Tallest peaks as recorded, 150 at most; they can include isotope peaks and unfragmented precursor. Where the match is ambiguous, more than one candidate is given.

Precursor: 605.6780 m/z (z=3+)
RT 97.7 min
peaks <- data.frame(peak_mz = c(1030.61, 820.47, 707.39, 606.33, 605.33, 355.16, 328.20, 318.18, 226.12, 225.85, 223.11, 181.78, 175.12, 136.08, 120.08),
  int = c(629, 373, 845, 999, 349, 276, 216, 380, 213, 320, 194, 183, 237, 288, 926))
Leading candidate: FGIIPQEPILFQGTVR (90%)
Calculated mass: 1814.0091 Da; Matched intensity: 60%; Bond coverage: 5 of 15; Protein: ABC-type xenobiotic transporter (ABCC1, A0A3Q7EHP1); Protein positions: 1333-1348; Residues whose order the peaks leave open: F1-I3, I4-E7, P8-I9, F11-V15
Peak identities: immonium F 120.08; y1+ 175.12; internal PQ 226.12; b3+ 318.18; internal PQE 355.16; y6+ 707.39; y7+ 820.47; y9+ 1030.61

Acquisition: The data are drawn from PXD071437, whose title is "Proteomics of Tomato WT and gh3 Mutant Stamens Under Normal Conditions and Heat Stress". The sample was prepared from Solanum lycopersicum. Experimental condition: strain: Micro-Tom; material: stamens from 10 mm floral buds. Protein cleavage by trypsin. Spectrometer: Q Exactive.